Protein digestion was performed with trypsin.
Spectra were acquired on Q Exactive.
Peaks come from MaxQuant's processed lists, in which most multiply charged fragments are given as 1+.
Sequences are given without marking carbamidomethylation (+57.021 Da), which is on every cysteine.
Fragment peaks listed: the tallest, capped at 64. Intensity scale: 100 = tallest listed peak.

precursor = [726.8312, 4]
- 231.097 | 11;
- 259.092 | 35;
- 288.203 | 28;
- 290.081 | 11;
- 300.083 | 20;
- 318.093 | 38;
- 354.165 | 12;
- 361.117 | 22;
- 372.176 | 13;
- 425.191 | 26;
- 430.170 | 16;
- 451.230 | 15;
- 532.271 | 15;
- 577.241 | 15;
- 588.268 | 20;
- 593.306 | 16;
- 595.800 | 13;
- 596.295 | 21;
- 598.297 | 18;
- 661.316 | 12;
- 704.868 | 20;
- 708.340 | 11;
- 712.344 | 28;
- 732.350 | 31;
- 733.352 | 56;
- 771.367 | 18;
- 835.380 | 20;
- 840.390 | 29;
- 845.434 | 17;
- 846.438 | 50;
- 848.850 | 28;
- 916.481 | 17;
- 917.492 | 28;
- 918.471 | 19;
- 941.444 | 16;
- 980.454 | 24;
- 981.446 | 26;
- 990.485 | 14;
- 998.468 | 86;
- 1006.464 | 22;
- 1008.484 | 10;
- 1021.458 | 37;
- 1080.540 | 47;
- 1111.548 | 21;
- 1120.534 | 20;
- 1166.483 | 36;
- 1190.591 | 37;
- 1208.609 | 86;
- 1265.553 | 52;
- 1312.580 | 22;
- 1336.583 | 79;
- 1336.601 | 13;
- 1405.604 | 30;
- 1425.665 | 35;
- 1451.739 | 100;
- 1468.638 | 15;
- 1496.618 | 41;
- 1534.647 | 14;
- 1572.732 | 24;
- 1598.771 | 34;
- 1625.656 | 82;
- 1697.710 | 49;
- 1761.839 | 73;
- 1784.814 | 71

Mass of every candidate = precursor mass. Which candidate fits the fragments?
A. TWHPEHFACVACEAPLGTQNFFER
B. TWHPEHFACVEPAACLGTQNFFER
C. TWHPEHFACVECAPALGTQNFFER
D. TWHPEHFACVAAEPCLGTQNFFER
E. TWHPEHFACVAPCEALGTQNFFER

(A)

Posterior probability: 0.99
Fragment assignments: 290.081 internal CE | 361.117 internal ACE | 425.191 b3 | 451.230 y3 | 595.800 y10-18^2+ | 596.295 y10-17^2+ | 598.297 y4 | 712.344 y5 | 840.390 y6 | 848.850 b14^2+ | 941.444 y7 | 980.454 y8-18 | 981.446 y8-17 | 998.468 y8 | 1006.464 b8 | 1111.548 y9 | 1166.483 b9 | 1190.591 y10-18 | 1208.609 y10 | 1265.553 b10 | 1336.583 b11 | 1496.618 b12 | 1625.656 b13